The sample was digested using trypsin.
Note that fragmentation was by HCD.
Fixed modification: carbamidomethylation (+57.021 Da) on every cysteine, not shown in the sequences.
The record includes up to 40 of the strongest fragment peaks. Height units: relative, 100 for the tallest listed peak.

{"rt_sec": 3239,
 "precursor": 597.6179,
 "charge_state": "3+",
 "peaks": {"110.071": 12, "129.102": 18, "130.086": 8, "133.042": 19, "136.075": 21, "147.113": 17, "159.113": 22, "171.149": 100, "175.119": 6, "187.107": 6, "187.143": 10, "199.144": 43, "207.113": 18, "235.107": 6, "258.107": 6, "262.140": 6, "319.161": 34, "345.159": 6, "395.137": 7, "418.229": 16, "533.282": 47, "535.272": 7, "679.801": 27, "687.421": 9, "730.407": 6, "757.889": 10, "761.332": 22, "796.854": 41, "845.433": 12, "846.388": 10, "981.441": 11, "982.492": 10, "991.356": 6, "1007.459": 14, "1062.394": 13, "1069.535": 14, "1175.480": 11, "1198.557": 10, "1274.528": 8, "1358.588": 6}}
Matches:
- VVAYCESHDQALVGDK (99%)
Mods: only the fixed ones; Elemental formula: C76H119N21O27S; Precursor mass error: +0.8 ppm; Intensity explained: 72%; Bond coverage: 13 of 15; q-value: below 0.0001; Precursor neutral mass: 1789.832 Da; Residues the ladder does not order: Q10-L12
Assignments: 110.071 immonium H | 129.102 y1-H2O | 130.086 y1-NH3 | 133.042 immonium C(cam) | 136.075 immonium Y | 147.113 y1 | 171.149 a2 | 199.144 b2 | 207.113 internal AY-CO | 235.107 internal AY | 262.140 y2 | 319.161 y3 | 395.137 internal AYC | 418.229 y4 | 535.272 y10++ | 679.801 y12++ | 730.407 y7 | 761.332 y13++ | 796.854 y14++ | 845.433 y8 | 846.388 y15++ | 982.492 y9 | 1069.535 y10 | 1198.557 y11 | 1358.588 y12